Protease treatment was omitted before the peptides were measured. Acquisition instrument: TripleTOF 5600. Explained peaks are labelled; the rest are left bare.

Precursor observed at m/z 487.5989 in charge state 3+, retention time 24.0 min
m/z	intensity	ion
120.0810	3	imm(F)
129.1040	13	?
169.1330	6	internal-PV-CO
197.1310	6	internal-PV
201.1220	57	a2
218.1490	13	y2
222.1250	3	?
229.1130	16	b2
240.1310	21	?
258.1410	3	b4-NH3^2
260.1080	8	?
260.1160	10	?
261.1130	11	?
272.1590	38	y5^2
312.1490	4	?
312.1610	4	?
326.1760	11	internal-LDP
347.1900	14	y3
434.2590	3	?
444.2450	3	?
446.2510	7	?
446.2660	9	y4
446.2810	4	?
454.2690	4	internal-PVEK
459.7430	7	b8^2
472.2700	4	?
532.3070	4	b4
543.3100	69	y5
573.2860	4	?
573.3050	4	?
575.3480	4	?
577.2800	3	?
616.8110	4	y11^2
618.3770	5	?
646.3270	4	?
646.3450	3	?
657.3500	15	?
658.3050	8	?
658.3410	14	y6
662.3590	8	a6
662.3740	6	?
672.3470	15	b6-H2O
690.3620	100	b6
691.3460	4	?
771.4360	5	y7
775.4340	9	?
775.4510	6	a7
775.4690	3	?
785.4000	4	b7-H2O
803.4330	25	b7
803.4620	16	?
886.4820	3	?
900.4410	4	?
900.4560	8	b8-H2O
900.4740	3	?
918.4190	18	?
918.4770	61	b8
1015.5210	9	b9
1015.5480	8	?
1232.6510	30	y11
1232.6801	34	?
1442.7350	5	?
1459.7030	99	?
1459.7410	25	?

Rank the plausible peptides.
DLFRGTLDPVEKA
P(correct): 99%

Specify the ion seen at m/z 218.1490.
m/z 218.1490: y2, the last 2 residues (KA), charge 1+.